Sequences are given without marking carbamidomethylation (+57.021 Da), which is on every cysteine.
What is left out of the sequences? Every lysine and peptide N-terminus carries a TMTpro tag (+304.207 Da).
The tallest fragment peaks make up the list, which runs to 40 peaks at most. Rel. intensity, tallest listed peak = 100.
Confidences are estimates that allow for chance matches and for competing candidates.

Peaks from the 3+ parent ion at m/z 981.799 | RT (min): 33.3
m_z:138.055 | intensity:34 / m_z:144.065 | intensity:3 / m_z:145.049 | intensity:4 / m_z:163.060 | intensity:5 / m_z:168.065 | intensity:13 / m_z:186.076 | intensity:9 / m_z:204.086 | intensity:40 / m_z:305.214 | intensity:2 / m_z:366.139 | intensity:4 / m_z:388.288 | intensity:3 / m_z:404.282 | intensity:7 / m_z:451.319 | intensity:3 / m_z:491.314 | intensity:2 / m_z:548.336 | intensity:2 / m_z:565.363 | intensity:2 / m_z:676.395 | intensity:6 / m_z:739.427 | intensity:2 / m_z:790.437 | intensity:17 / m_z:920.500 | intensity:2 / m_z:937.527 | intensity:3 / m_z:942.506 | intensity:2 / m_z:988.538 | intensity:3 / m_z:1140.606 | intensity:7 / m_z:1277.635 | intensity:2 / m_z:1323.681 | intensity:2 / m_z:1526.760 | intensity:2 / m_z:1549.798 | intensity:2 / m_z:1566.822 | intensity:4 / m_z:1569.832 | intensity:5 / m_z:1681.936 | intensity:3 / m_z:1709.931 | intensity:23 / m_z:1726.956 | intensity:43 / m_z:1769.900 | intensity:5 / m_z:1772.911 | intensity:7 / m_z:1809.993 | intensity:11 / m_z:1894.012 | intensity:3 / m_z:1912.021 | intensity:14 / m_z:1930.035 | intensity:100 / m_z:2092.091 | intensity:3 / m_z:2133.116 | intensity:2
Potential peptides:
1) VSGQNPTSSN(+1216.42)K (confidence 90%)
Modified residues: an N-glycan of composition HexNAc2Hex5 on N10 | Formula: C106[13C]14H201N19[15N]4O60 | Calculated monoisotopic mass: 2942.3735 Da | Explained intensity: 74% | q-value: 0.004
Fragment matches:
HexNAc fragment oxonium	138.055
HexNAc fragment oxonium	144.065
HexNAc-2H2O oxonium	168.065
HexNAc-H2O oxonium	186.076
HexNAc oxonium	204.086
tag ion	305.214
HexHexNAc oxonium	366.139
b1	404.282
y1	451.319
b2	491.314
b3	548.336
y2	565.363
b4	676.395
y4	739.427
b5	790.437
y6-NH3	920.500
y6	937.527
b7	988.538
y10	1323.681
Y0	1726.956
Y1	1930.035
Y2	2133.116

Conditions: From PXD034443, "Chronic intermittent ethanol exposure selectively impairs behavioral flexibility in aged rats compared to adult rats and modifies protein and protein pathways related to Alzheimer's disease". The sample under study is from Rattus norvegicus. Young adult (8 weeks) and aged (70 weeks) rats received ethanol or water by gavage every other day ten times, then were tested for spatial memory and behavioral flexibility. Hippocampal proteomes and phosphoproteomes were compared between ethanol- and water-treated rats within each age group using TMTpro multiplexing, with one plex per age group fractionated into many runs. Sample details: material: hippocampus; time: aged (70 weeks old at start); tmt mix: ethanol gavage and water gavage rats; fraction: 23. Digestion protease: trypsin. The data come from Q Exactive HF.